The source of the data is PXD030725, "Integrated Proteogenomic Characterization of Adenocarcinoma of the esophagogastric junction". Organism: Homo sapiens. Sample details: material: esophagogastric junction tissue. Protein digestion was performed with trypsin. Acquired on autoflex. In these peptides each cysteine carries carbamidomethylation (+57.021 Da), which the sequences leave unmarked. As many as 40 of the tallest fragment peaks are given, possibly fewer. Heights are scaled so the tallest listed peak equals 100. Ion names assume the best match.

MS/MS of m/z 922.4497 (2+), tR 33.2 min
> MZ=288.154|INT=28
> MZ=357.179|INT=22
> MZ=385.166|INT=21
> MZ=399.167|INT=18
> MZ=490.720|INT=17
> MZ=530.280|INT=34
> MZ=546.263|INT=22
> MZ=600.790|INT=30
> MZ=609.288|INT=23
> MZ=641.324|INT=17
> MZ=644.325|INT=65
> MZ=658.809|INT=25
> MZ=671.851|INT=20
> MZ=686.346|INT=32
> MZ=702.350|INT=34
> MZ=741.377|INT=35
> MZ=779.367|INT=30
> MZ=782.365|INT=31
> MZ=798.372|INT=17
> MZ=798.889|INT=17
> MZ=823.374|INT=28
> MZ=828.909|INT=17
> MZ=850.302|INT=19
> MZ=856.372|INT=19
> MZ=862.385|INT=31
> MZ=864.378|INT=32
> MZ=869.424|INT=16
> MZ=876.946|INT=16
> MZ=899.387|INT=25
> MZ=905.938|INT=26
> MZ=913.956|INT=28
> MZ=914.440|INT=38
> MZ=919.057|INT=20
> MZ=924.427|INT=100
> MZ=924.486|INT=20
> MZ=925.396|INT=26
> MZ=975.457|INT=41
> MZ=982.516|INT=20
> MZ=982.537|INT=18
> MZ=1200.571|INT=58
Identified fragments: 644.325 b6 | 1200.571 y11 | 975.457 y8 | 741.377 b7 | 530.280 b5 | 702.350 y6 | 862.385 y7 | 600.790 y11++ | 288.154 b3 | 982.516 b10 | 869.424 b9
Candidate sequences:
  STVIENPGALCSPQSQR, probability 0.90
PTMs: only the fixed ones | Elemental formula: C75H126N24O28S | Calculated mass: 1842.8894 Da | Mass error: -2.5 ppm | Bond coverage: 7 of 16 | Taxon: Homo sapiens | Measured neutral mass: 1842.885 Da | Stretches of unproven order: S1-V3, I4-E5, G8-A9, S12-R17